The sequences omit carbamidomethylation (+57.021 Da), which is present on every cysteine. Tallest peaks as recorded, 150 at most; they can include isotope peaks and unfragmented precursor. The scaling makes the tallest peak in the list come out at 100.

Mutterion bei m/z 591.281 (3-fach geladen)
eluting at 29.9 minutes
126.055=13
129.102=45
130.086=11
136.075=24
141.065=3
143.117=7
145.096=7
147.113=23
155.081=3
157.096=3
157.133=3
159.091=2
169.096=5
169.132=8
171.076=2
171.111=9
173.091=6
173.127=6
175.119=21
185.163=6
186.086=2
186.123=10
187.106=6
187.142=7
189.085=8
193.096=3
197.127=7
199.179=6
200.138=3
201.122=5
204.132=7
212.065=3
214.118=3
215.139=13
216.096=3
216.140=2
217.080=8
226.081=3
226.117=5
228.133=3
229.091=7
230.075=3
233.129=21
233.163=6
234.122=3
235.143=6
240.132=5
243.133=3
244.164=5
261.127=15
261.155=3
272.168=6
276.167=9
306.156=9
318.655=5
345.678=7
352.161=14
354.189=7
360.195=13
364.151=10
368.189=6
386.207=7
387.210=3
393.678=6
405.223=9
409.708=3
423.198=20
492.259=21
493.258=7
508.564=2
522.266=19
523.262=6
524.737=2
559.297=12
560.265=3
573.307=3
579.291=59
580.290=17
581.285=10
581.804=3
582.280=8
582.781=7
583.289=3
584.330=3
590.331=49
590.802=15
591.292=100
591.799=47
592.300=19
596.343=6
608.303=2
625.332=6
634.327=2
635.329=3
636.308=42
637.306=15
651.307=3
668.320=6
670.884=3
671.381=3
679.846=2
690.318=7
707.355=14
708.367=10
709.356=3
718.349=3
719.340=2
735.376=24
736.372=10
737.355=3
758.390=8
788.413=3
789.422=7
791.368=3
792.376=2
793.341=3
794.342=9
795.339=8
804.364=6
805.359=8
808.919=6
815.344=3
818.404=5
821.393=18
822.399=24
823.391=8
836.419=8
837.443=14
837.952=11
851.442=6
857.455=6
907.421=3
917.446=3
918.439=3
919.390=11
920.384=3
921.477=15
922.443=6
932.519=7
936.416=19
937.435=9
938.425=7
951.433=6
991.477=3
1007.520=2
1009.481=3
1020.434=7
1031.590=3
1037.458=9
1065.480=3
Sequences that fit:
  DVHAVNVTDNQSSVMR 0.90
Bond coverage: 13 of 15; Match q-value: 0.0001; Observed mass: 1770.821 Da; Residues whose order the peaks leave open: D1-H3
Labelled peaks: 175.119 y1 | 187.106 a2 | 306.156 y2 | 318.655 b6 2+ | 352.161 b3 | 368.189 b7 2+ | 405.223 y3 | 409.708 b8-H2O 2+ | 423.198 b4 | 492.259 y4 | 493.258 y4 isotope | 522.266 b5 | 524.737 b10-NH3 2+ | 560.265 y10-NH3 2+ | 579.291 y5 | 580.290 y5 isotope | 636.308 b6 | 637.306 b6 isotope | 690.318 y6-NH3 | 707.355 y6 | 718.349 b7-NH3 | 735.376 b7 | 804.364 y7-NH3 | 818.404 b8-H2O | 821.393 y7 | 836.419 b8 | 919.390 y8-NH3 | 936.416 y8 | 951.433 b9 | 1020.434 y9-NH3 | 1037.458 y9 | 1065.480 b10

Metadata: The protease used was trypsin.